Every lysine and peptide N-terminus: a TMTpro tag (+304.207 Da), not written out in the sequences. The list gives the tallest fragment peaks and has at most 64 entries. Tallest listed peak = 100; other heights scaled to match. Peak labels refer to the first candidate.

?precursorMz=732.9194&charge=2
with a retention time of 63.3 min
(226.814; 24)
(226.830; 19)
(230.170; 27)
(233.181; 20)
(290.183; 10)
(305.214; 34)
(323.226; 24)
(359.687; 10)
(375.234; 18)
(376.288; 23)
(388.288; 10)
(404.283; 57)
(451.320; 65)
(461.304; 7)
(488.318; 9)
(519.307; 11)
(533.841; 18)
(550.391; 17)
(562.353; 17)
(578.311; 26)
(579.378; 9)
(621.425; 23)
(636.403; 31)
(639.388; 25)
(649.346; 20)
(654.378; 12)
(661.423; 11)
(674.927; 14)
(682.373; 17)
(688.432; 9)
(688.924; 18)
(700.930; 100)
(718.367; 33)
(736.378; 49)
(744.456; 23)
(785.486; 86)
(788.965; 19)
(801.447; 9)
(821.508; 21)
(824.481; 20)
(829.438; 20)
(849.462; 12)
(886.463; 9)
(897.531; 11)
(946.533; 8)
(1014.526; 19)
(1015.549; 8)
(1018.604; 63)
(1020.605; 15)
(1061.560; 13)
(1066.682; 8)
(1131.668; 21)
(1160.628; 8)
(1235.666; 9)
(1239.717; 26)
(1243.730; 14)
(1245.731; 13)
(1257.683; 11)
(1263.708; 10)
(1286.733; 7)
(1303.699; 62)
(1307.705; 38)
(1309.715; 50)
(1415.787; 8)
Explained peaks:
| m/z | ion |
|---|---|
| 451.320 | y1 |
| 579.378 | y2 |
| 636.403 | y3 |
| 946.533 | y5 |
| 1061.560 | y6 |
| 404.283 | b1 |
| 519.307 | b2 |
| 682.373 | b3 |
| 829.438 | b4 |
| 886.463 | b5 |
| 1014.526 | b6 |
| 562.353 | y2-NH3 |
| 376.288 | a1 |
| 654.378 | a3 |
| 801.447 | a4 |
| 305.214 | intact tag |
Potential peptides:
1. VS[+27.9949]YFGQK	0.90
Elemental formula: C56[13C]14H107N11[15N]4O18
Monoisotopic mass: 1463.8270 Da
Bonds covered: 6 of 6
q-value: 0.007
Residues the ladder does not order: none

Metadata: Protease used: trypsin. The experiment used Orbitrap Fusion Lumos as its mass spectrometer.